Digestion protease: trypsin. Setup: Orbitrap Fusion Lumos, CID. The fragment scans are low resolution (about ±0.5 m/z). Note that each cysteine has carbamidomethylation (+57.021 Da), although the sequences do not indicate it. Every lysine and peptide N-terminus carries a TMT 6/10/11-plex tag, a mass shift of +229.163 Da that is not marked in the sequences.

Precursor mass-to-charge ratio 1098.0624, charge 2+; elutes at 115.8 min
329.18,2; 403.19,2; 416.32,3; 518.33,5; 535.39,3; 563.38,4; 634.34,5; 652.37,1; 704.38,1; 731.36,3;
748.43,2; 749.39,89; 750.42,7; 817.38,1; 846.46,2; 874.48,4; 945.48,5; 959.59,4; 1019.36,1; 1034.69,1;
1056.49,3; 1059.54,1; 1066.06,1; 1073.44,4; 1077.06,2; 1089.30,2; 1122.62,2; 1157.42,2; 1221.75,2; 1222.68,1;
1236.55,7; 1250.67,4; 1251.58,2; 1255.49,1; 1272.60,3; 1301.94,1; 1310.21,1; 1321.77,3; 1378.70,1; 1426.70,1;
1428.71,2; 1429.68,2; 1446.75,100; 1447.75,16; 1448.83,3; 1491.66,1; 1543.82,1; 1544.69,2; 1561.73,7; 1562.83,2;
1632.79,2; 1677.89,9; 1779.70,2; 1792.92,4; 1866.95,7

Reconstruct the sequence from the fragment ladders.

With m/z 1098.0624 and charge 2+, the precursor has a neutral mass of 2194.110 Da.

y series, read from the C-terminus, beginning at water plus a proton (19.018):
y 518.33: +499.31 = residues left unassigned
y 704.38: +186.05 = possibly W, or A + D, or E + G, or S + V (order not shown)
y 874.48: +170.10 = possibly A + V, or G + L/I (order not shown)
y 945.48: +71.00 = A
y 1073.44: +127.96 = Q
y 1236.55: +163.11 = Y
y 1446.75: +210.20 = possibly L/I + P (order not shown)
y 1561.73: +114.98 = D
y 1632.79: +71.06 = A
y 1866.95: +234.16 = possibly A + Y, or F + S, or H + P, or M(+15.99) + S (order not shown)
From the last y ion up to MH+: 328.17 = V with the terminal +229.16

The b-ion series, read from the N-terminus, with a start of 1.007 (one proton):
b1 329.18: +328.17 = V with the terminal +229.16
b2 416.32: +87.14 = S
b3 563.38: +147.06 = F
b4 634.34: +70.96 = A
b5 749.39: +115.05 = D
b6 846.46: +97.07 = P
b7 959.59: +113.13 = L/I
b8 1122.62: +163.03 = Y
b9 1250.67: +128.05 = Q
b10 1321.77: +71.10 = A
b11 1378.70: +56.93 = G
b 1677.89: +299.19 = possibly L/I + W (order not shown)
b 1792.92: +115.03 = D
Going from the last b ion to the whole peptide (MH+ minus water): 384.19 = residues left unassigned

Joining the ladders at b 1378.70 and y 704.38: 113.04 = L/I

The steps fix VSFADPLYQAGL[gap 186.05]D[gap 384.19], where a mass stands for residues that they leave open. Read L as L or I.

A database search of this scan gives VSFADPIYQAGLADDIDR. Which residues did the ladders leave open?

- AD: calculated 186.064, observed 186.05
- IDR: calculated 384.212, observed 384.19
Whole peptide: calculated 2194.111 Da, measured 2194.110.

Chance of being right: 0.99
Peaks accounted for:
mz,ion
329.18,b1
416.32,b2
518.33,y4
535.39,a3
563.38,b3
634.34,b4
704.38,y6
731.36,b5-H2O
749.39,b5
750.42,b5 13C
846.46,b6
874.48,y8
945.48,y9
959.59,b7
1056.49,y10-NH3
1073.44,y10
1089.30,parent-H2O^2+
1122.62,b8
1236.55,y11
1250.67,b9
1251.58,b9 13C
1321.77,b10
1378.70,b11
1428.71,y13-H2O
1429.68,y13-NH3
1446.75,y13
1447.75,y13 13C
1561.73,y14
1632.79,y15
1677.89,b14
1792.92,b15
1866.95,y17